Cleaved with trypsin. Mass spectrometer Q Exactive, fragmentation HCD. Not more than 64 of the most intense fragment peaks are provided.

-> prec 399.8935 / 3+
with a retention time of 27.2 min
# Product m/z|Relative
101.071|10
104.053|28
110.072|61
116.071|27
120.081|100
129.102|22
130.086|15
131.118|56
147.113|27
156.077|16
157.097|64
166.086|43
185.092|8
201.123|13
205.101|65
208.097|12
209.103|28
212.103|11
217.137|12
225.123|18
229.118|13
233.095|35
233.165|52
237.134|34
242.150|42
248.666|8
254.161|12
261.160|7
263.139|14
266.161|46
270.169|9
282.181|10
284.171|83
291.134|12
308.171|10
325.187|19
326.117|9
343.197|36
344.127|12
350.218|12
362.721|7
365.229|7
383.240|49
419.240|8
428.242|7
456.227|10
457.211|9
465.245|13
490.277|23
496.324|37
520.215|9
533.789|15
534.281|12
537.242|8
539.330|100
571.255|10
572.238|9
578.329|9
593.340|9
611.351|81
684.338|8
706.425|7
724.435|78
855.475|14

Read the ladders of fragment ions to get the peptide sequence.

Precursor neutral mass is 1196.659 Da (m/z 399.8935, charge state 3+).

y series, read from the C-terminus, beginning at water plus a proton (19.018):
y1 147.113: +128.095 = K
y2 284.171: +137.058 = H
y3 383.240: +99.069 = V
y4 496.324: +113.084 = L/I
y5 611.351: +115.027 = D
y6 724.435: +113.084 = L/I
y7 855.475: +131.040 = M
What remains between the final y ion and the whole peptide (MH+)? 342.19 = perhaps R + W (order unknown)

b ions in order from the N-terminus, measured from a proton (1.007):
b2 242.150: +241.143 = perhaps L/I + Q (order unknown)
b3 343.197: +101.047 = T

These steps get as far as <gap 241.143>TMLDLVHK, leaving the gaps open. L = Leu or Ile.

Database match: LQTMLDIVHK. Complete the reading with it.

- LQ: calculated 241.143, observed 241.143
Its calculated mass is 1196.659 Da, and the precursor gives 1196.659.

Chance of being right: 99%
Identified fragments:
| m/z | ion |
|---|---|
| 284.171 | y2 |
| 611.351 | y5 |
| 724.435 | y6 |
| 205.101 | int(TM-CO) |
| 110.072 | Imm-H |
| 383.240 | y3 |
| 266.161 | y2-H2O |
| 242.150 | b2 |
| 496.324 | y4 |
| 343.197 | b3 |
| 233.095 | int(TM) |
| 237.134 | int(VH) |
| 104.053 | Imm-M |
| 147.113 | y1 |
| 129.102 | y1-H2O |
| 325.187 | b3-H2O |
| 225.123 | b2-NH3 |
| 533.789 | y9-H2O++ |
| 130.086 | y1-NH3 |
| 855.475 | y7 |
| 201.123 | int(LD-CO) |
| 465.245 | int(DIVH) |
| 229.118 | int(LD) |
| 534.281 | y9-NH3++ |
| 350.218 | int(IVH) |
| 101.071 | Imm-Q |
| 456.227 | b4-H2O |
| 593.340 | y5-H2O |
| 457.211 | b4-NH3 |
| 419.240 | y7-H2O++ |
| 684.338 | b6-H2O |
| 248.666 | y4++ |
| 706.425 | y6-H2O |
| 428.242 | y7++ |
| 365.229 | y3-H2O |
| 362.721 | y6++ |